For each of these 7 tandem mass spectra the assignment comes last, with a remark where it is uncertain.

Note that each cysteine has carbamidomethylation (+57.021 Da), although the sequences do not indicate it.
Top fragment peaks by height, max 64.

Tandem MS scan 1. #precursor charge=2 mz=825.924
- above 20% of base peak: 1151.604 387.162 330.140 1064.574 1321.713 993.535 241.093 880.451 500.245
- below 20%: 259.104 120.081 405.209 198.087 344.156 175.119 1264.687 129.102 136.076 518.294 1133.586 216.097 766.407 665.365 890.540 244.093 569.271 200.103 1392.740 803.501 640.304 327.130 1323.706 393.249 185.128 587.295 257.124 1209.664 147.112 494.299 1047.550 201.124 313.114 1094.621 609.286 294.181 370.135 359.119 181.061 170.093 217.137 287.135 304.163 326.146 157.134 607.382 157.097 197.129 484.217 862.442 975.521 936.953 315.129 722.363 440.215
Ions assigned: Imm-F = 120.081, int(AL-CO) = 157.134, y1 = 175.119, int(AL) = 185.128, int(NT-H2O) = 198.087, int(QA) = 200.103, int(LS) = 201.124, int(NT) = 216.097, b2-H2O = 241.093, int(QAG) = 257.124, b2 = 259.104, y2-NH3 = 287.135, y2 = 304.163, b3-NH3 = 313.114, b3 = 330.140, b4-NH3 = 370.135, b4 = 387.162, y3 = 405.209, b5 = 500.245, y4 = 518.294, b6-H2O = 569.271, b7-H2O = 640.304, y5 = 665.365, y6 = 766.407, y7-H2O = 862.442, y7 = 880.451, y8-H2O = 975.521, y8 = 993.535, y9-NH3 = 1047.550, y9 = 1064.574, y10-H2O = 1133.586, y10 = 1151.604, y11 = 1264.687, y12 = 1321.713, y13 = 1392.740
Candidates:
- [Carbamyl]-SQAGLSALNTFLTER [90%]

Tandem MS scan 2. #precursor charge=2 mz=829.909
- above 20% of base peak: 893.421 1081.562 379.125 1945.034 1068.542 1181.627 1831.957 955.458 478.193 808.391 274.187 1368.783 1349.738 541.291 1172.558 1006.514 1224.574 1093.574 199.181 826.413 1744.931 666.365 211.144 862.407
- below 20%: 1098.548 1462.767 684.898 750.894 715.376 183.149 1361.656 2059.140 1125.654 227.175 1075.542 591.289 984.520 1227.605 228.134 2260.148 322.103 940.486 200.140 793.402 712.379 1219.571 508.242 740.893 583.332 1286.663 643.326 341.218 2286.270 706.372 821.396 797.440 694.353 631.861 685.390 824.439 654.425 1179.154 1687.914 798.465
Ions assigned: b2 = 322.103, b3 = 379.125, b4 = 478.193, y5 = 583.332, y6 = 712.379, y13²⁺ = 750.894, precursor-NH3²⁺ = 821.396, y7 = 826.413, y8 = 955.458, y9 = 1068.542, y10 = 1181.627
Candidates:
- [Carbamyl]-DYGVLLENEGHTLR [85%]

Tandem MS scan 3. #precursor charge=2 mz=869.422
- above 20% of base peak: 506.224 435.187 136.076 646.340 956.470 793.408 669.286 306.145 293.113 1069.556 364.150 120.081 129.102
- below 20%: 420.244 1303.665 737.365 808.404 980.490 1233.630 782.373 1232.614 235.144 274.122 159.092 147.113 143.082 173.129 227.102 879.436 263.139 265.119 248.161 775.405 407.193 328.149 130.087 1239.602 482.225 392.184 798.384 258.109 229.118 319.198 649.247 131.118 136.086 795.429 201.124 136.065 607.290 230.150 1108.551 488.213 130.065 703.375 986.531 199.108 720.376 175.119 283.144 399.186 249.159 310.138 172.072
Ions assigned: Imm-F = 120.081, y1-H2O = 129.102, y1-NH3 = 130.087, Imm-Y = 136.076, b1 = 143.082, y1 = 147.113, int(PE-CO) = 199.108, int(PE) = 227.102, y2-H2O = 230.150, y2 = 248.161, int(YE-CO) = 265.119, int(YE) = 293.113, b2 = 306.145, int(PET-H2O) = 310.138, y3 = 319.198, int(PET) = 328.149, int(YEA) = 364.150, int(PETA) = 399.186, a3 = 407.193, y4 = 420.244, b3 = 435.187, b4-H2O = 488.213, b4 = 506.224, y6 = 646.340, b5 = 669.286, y7-H2O = 775.405, b6 = 782.373, y7 = 793.408, y13²⁺ = 798.384, y8 = 956.470, y9 = 1069.556, y10 = 1232.614, y11 = 1303.665
Candidates:
- [Carbamyl]-VYEAYLYFPETATK [90%]

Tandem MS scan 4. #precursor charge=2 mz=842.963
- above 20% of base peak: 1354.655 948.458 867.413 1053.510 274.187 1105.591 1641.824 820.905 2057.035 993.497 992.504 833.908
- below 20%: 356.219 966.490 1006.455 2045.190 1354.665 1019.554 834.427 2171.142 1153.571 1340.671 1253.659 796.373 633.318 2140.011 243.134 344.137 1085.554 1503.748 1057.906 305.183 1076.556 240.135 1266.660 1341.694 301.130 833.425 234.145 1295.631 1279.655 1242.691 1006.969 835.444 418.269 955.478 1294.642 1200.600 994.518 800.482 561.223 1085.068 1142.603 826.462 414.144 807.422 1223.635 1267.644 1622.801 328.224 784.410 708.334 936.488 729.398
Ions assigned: y2 = 234.145, y3 = 305.183, y4 = 418.269, b6 = 708.334, b10 = 1153.571, y11 = 1242.691, b11 = 1266.660, y12-NH3 = 1340.671
Candidates:
- LNVDHEFVQAIIASK with an M+1 precursor [55%]

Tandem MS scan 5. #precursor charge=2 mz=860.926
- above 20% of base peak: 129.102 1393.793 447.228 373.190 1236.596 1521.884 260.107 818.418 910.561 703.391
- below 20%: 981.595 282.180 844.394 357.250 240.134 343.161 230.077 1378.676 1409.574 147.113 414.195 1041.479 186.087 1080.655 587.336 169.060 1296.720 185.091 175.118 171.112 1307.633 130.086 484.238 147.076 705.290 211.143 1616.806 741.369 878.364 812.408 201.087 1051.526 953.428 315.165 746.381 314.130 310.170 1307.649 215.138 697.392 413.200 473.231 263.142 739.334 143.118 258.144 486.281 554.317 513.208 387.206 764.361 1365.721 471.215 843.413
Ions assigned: y1-H2O = 129.102, y1-NH3 = 130.086, y1 = 147.113, b2 = 230.077, a3 = 315.165, b3 = 343.161, b4 = 414.195, b5 = 471.215, y14²⁺ = 746.381, y9 = 1051.526, y12 = 1307.649, y13 = 1378.676
Candidates:
- [Carbamyl]-DAIAGAQQFQQGMGKK [25%]

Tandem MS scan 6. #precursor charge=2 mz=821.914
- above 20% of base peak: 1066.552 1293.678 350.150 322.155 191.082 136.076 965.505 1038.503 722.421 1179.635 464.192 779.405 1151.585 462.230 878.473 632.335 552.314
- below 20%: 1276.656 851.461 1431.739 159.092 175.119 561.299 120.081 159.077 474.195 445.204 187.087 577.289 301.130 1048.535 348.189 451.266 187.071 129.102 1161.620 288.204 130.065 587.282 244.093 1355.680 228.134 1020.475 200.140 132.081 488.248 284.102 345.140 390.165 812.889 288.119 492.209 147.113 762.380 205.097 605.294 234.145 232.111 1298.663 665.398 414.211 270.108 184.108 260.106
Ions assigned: Imm-Y = 136.076, int(EG-CO) = 159.077, Imm-W = 159.092, y1 = 175.119, int(EG) = 187.071, int(NL-CO) = 200.140, int(NL) = 228.134, int(NE) = 244.093, y2 = 288.204, int(WN) = 301.130, a2 = 322.155, int(TNE) = 345.140, b2 = 350.150, int(WNL) = 414.211, y3 = 451.266, b3 = 464.192, y4 = 552.314, y5 = 665.398, y6 = 722.421, y7 = 851.461, y8 = 965.505, y9-H2O = 1048.535, y9 = 1066.552, y10-H2O = 1161.620, y10 = 1179.635, y11-NH3 = 1276.656, y11 = 1293.678
Candidates:
- YWNLTNEGITYLR [99%]

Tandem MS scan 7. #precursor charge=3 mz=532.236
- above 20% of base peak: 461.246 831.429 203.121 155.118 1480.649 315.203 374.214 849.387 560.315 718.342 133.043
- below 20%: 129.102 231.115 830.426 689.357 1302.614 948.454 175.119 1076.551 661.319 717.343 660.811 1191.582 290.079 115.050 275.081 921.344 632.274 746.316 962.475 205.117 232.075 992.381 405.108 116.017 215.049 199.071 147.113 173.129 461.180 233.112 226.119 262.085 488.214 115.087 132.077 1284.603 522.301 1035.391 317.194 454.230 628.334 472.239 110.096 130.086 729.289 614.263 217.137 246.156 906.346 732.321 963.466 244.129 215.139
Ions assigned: b1 = 115.050, Imm-C(cam) = 133.043, y1 = 175.119, int(DK) = 244.129, y2 = 246.156, int(CE-CO) = 262.085, b2 = 275.081, int(CE) = 290.079, y3 = 317.194, y4 = 374.214, int(CED) = 405.108, y5 = 461.246, int(EDKV) = 472.239, int(VCEV) = 488.214, y6 = 560.315, y12²⁺ = 660.811, y7 = 689.357, b6-NH3 = 729.289, y13-NH3²⁺ = 732.321, b6 = 746.316, y8 = 849.387, b7 = 906.346, y9 = 948.454, b8 = 1035.391, y10 = 1076.551, y11 = 1191.582, y12-H2O = 1302.614, y13 = 1480.649
Candidates:
- [Carbamyl]-ACEDKVCEVSGAAR [85%]

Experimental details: Sample source (organism): Nematostella vectensis. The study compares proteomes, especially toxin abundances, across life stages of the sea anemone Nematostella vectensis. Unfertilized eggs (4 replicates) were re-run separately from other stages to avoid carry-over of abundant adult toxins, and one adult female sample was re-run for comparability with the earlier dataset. Digested with trypsin. Data acquired on Q Exactive. These are deconvoluted peaks, so an ion of higher charge, the precursor included, can appear at its 1+ m/z.